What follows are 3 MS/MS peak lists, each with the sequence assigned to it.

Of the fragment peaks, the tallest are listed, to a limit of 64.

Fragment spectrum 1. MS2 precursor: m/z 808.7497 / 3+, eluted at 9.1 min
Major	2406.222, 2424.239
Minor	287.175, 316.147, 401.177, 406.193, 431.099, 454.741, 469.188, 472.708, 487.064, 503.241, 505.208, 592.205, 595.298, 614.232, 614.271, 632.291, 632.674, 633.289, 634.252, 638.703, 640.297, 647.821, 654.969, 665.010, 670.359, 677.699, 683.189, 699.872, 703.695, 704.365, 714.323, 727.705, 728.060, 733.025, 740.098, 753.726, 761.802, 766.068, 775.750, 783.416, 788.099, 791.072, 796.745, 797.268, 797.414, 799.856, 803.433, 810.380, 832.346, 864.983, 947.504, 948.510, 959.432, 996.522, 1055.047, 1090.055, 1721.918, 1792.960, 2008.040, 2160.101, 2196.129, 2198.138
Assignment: EVSTNTAM[Oxidation]IQTSKTEITELRR (90%)
Modifications: oxidation on M8
Precursor error: -2.2 ppm
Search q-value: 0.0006
Species: Homo sapiens
Measured neutral mass: 2423.227 Da
Stretches of unproven order: E1-V2, M8-T17, E18-R21
Annotated peaks: {"y4++": 287.175, "b3": 316.147, "b6-H2O": 614.271, "b6": 632.291, "b15-H2O++": 810.380, "b8-H2O": 832.346, "y16++": 947.504, "y18++": 1055.047, "y19-NH3++": 1090.055, "y14": 1721.918, "y15": 1792.960, "y17": 2008.040, "y19": 2196.129, "parent": 2424.239}

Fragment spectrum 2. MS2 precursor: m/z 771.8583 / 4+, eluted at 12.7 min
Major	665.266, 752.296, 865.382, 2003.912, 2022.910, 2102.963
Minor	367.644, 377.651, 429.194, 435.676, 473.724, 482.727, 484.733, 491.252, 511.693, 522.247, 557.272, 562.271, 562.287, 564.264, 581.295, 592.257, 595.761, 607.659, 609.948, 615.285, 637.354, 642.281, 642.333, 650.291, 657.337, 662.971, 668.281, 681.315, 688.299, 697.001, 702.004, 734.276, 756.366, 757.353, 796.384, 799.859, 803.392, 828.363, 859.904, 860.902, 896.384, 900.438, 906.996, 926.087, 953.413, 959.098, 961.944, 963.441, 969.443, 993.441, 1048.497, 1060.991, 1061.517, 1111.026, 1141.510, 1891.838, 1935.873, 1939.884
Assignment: VLYDAELSQM[Oxidation]QTHVSDTSVVLSM[Oxidation]DNNR (90%)
Modifications: oxidation on M10 and oxidation on M23
Precursor error: -4.4 ppm
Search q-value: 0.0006
Species: Homo sapiens
Measured neutral mass: 3083.404 Da
Stretches of unproven order: V1-D4, E6-S15, D16-V19, M23-R27
Annotated peaks: {"y6-H2O++": 367.644, "int. DAEL": 429.194, "y8-H2O++": 473.724, "y8++": 482.727, "b4": 491.252, "b5": 562.287, "y5": 665.266, "y6-CH4SO": 688.299, "y6": 752.296, "b15++": 859.904, "y7": 865.382, "b19++": 1060.991, "b18-H2O": 2003.912, "b19-H2O": 2102.963}

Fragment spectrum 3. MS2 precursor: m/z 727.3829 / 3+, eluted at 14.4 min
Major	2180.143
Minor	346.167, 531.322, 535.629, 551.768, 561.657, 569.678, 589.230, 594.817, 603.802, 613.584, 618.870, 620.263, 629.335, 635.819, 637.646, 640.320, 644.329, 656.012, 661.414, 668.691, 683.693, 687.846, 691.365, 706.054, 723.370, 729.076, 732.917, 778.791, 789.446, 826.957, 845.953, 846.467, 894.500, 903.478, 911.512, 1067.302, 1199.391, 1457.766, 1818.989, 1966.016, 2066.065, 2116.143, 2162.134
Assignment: ITM[Oxidation]QNLNDRLASYLEKVR (90%)
Modifications: oxidation on M3
Precursor error: -6.9 ppm
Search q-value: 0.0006
Species: Homo sapiens
Measured neutral mass: 2179.127 Da
Stretches of unproven order: I1-T2, N5-R9, L10-A11, S12-L14, E15-R18
Annotated peaks: {"y4": 531.322, "b9++": 551.768, "y16+++": 656.012, "parent-CH4SO+++": 706.054, "y14++": 845.953, "y7": 894.500, "y15": 1818.989, "y16": 1966.016, "parent": 2180.143}

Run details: Sample from Homo sapiens. The enzyme used for digestion was trypsin. Which instrument and fragmentation? timsTOF Pro and CID.